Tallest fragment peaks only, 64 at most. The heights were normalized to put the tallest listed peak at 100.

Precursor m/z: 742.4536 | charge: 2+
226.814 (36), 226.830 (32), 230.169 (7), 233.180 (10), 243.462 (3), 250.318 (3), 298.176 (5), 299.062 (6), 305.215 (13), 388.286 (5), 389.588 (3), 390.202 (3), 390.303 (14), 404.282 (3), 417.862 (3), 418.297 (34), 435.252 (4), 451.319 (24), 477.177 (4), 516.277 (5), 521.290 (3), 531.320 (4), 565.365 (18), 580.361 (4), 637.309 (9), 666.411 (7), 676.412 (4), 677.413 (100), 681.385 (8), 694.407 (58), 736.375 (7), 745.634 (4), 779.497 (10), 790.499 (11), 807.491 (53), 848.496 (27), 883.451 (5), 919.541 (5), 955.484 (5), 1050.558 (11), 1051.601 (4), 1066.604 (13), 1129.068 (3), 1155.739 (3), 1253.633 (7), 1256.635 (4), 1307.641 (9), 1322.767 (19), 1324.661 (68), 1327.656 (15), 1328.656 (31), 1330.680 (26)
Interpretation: [TMTpro]-LFEIPEK[TMTpro]
How sure: 99%
PTMs: a TMTpro tag on the N-terminus and a TMTpro tag on K7 | Theoretical neutral mass: 1482.8943 Da | Error: -1.1 ppm | Protein: Gamma-glutamylcyclotransferase (Bd1350, Q6MNB0) | Organism: Bdellovibrio bacteriovorus | Stretches of unproven order: none
Peak identities:
226.814 36 unassigned
226.830 32 unassigned
230.169 7 unassigned
233.180 10 unassigned
243.462 3 unassigned
250.318 3 unassigned
298.176 5 unassigned
299.062 6 unassigned
305.215 13 intact tag
388.286 5 unassigned
389.588 3 unassigned
390.202 3 internal FEI
390.303 14 a1
404.282 3 unassigned
417.862 3 unassigned
418.297 34 b1
435.252 4 unassigned
451.319 24 y1
477.177 4 unassigned
516.277 5 unassigned
521.290 3 unassigned
531.320 4 unassigned
565.365 18 b2
580.361 4 y2
637.309 9 unassigned
666.411 7 a3
676.412 4 unassigned
677.413 100 y3
681.385 8 unassigned
694.407 58 b3
736.375 7 unassigned
745.634 4 unassigned
779.497 10 a4
790.499 11 y4
807.491 53 b4
848.496 27 unassigned
883.451 5 unassigned
919.541 5 y5
955.484 5 unassigned
1050.558 11 unassigned
1051.601 4 unassigned
1066.604 13 y6
1129.068 3 unassigned
1155.739 3 unassigned
1253.633 7 unassigned
1256.635 4 unassigned
1307.641 9 unassigned
1322.767 19 unassigned
1324.661 68 unassigned
1327.656 15 unassigned
1328.656 31 unassigned
1330.680 26 unassigned
Further peaks fit a co-eluting peptide: [TMTpro]-MSDVFALSVGR [z=2] - y5 531.320, y8 848.496, b6 955.484, y10 1050.558

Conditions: Species of origin: Bdellovibrio bacteriovorus HD100. Experimental condition: strain: HD100 and K-12 MG1655; material: cell pellet; genotype: wild type; medium: Ca/HEPES buffer. For digestion, trypsin was used. Instrument used: Orbitrap Fusion Lumos.